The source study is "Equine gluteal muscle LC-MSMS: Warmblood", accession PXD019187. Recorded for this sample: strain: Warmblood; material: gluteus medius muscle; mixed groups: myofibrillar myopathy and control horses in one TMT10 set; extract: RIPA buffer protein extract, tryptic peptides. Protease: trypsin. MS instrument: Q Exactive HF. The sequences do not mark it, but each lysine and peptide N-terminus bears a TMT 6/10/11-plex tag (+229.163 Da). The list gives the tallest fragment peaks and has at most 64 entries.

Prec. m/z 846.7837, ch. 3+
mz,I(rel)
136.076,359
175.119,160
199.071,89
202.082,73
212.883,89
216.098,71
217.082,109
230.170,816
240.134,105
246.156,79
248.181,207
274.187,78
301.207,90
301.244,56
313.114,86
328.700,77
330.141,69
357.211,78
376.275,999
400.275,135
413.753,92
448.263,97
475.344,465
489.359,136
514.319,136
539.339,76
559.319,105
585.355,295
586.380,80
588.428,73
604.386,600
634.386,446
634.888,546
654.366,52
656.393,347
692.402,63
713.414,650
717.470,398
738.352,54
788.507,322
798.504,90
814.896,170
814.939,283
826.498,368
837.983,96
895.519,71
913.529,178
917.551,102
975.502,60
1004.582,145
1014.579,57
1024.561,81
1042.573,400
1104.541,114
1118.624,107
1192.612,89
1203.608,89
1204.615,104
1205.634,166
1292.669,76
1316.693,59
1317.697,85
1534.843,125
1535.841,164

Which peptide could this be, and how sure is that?
AVNAAGLSEYSQNSEAIEVK, 0.99

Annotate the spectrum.
y1 (376.275); tag ion (230.170); b6 (713.414); y3 (604.386); y2 (475.344); b9 (1042.573); y4 (717.470); b7 (826.498); Imm-Y (136.076); b5 (656.393); y5 (788.507); b4 (585.355); b8 (913.529); b10 (1205.634); y7 (1004.582); b3 (514.319); b2 (400.275); int SE (217.082); y8 (1118.624); y6 (917.551); a7 (798.504); b1 (301.207); int SE-H2O (199.071); y10-NH3 iso1 (1317.697); b9-H2O (1024.561); y3-H2O (586.380); b11 (1292.669); int NS (202.082); int SQ (216.098); b8-H2O (895.519); int SQN (330.141); y10-NH3 (1316.693); a9 (1014.579)

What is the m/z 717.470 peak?
The ion y4 accounts for m/z 717.470: the last 4 residues (IEVK), charge 1+.